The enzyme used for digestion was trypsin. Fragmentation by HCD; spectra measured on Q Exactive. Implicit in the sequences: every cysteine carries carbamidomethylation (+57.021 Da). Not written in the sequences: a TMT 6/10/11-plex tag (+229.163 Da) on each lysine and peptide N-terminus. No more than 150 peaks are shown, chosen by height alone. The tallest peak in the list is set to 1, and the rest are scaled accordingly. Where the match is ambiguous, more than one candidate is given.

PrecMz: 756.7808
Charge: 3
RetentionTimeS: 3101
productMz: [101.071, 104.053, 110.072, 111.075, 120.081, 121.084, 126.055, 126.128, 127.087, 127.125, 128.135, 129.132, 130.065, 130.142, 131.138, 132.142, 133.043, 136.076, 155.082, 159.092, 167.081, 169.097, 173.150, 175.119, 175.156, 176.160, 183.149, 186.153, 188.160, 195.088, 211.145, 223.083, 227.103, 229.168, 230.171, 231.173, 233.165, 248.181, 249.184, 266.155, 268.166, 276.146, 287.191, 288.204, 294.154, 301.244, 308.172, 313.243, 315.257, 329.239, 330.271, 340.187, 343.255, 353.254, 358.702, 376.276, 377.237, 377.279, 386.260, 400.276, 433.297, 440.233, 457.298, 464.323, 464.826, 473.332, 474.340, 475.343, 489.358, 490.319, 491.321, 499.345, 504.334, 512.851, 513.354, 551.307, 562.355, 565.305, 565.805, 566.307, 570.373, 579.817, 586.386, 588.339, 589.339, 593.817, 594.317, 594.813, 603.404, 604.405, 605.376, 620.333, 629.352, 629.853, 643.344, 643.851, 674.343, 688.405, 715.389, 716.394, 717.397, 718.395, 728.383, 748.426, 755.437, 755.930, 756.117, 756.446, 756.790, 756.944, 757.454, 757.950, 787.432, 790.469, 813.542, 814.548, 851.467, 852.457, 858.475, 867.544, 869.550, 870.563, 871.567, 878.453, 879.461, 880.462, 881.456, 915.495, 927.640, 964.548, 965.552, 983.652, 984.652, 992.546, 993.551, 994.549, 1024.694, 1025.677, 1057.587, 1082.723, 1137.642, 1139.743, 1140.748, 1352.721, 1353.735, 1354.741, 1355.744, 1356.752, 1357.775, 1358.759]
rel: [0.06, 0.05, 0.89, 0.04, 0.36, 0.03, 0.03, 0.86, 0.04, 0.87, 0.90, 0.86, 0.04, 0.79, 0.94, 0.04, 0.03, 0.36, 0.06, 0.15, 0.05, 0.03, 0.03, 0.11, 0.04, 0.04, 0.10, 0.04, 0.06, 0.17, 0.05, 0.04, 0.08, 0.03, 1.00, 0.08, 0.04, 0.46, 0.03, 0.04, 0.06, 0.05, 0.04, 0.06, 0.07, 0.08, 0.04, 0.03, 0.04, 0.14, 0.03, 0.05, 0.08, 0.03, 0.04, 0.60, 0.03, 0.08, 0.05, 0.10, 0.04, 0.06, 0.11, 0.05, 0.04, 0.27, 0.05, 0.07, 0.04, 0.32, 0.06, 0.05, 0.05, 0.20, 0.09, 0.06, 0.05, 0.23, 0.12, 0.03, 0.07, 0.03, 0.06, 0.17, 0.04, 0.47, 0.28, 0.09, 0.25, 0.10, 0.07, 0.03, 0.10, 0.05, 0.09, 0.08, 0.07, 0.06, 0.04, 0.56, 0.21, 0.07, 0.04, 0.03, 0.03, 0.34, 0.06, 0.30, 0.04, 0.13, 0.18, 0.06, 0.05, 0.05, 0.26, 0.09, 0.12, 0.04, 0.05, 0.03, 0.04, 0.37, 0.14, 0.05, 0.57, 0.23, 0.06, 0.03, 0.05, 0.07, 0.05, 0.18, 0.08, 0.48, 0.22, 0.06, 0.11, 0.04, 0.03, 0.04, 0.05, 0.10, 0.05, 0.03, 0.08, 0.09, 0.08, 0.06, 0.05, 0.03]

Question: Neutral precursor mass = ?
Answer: Subtract 1.00728 from the m/z and multiply the result by 3: 2267.321 Da.

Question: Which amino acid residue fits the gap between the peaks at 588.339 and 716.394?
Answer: The spacing comes out at 128.055. That corresponds to glutamine (Q), residue mass 128.059.

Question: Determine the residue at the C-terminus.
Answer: K (lysine).

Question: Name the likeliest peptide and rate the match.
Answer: VAGMQYLHGVLGPIINK, 0.99

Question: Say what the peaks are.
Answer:
- 376.28: y1
- 490.32: y2
- 603.40: y3
- 813.54: y5
- 870.56: y6
- 983.65: y7
- 1082.72: y8
- 1139.74: y9
- 570.37: y9++
- 329.24: b1
- 400.28: b2
- 457.30: b3
- 588.34: b4
- 716.39: b5
- 879.46: b6
- 992.55: b7
- 565.31: b8++
- 593.82: b9++
- 301.24: a1
- 688.41: a5
- 851.47: a6
- 964.55: a7
- 127.09: internal-GP-CO
- 155.08: internal-GP
- 183.15: internal-PI-CO
- 195.09: internal-HG
- 211.15: internal-PI
- 268.17: internal-LGP
- 294.15: internal-HGV
- 308.17: internal-LHG
- 101.07: immonium Q
- 104.05: immonium M
- 110.07: immonium H
- 136.08: immonium Y
- 230.17: tag ion
- 126.13: reporter
- 127.13: reporter
- 128.14: reporter
- 129.13: reporter
- 130.14: reporter
- 131.14: reporter
- 111.08: immonium H iso1
- 132.14: reporter iso1
- 231.17: tag ion iso1
- 377.28: y1 iso1
- 491.32: y2 iso1
- 565.81: b8++ iso1
- 566.31: b8++ iso2
- 589.34: b4 iso1
- 594.32: b9++ iso1
- 594.81: b9++ iso2
- 604.41: y3 iso1
- 717.40: b5 iso1
- 718.40: b5 iso2
- 814.55: y5 iso1
- 871.57: y6 iso1
- 880.46: b6 iso1
- 965.55: a7 iso1
- 984.65: y7 iso1
- 993.55: b7 iso1
- 994.55: b7 iso2
- 1140.75: y9 iso1

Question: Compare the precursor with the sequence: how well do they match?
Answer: Error -1.1 ppm vs. calculated m/z 756.7816.